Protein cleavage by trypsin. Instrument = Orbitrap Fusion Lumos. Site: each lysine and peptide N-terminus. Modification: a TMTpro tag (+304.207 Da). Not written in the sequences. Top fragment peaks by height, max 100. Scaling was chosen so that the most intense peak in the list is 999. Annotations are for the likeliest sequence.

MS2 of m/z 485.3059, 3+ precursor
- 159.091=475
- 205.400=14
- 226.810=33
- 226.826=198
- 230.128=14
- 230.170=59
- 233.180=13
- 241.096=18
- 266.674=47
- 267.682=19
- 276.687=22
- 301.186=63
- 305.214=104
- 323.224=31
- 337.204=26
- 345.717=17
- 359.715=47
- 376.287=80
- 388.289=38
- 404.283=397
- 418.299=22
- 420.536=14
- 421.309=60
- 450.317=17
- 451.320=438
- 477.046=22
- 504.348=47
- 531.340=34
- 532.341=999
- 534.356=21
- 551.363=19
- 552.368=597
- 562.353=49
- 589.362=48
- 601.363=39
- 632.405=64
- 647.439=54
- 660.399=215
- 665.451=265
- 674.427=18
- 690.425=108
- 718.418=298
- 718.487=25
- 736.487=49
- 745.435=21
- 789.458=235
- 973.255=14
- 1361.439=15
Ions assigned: 451.320 is y1 +K, 552.368 is y2 +T, 276.687 is y2(2+), 665.451 is y3 +L, 736.487 is y4 +A, 404.283 is b1 +V, 532.341 is b2 +Q, 718.418 is b3 +W, 789.458 is b4 +A, 534.356 is y2-H2O, 267.682 is y2-H2O(2+), 647.439 is y3-H2O, 376.287 is a1, 504.348 is a2, 690.425 is a3, 159.091 is imm W, 305.214 is cleaved tag
Top hit: VQWALTK
Match confidence: confident
Runners-up: n/a
Formula: C56[13C]14H114N12[15N]4O16
Calculated monoisotopic mass: 1452.8950 Da
Precursor mass error: +0.6 ppm
Matched intensity: 76%
Cleavages seen: 6 of 6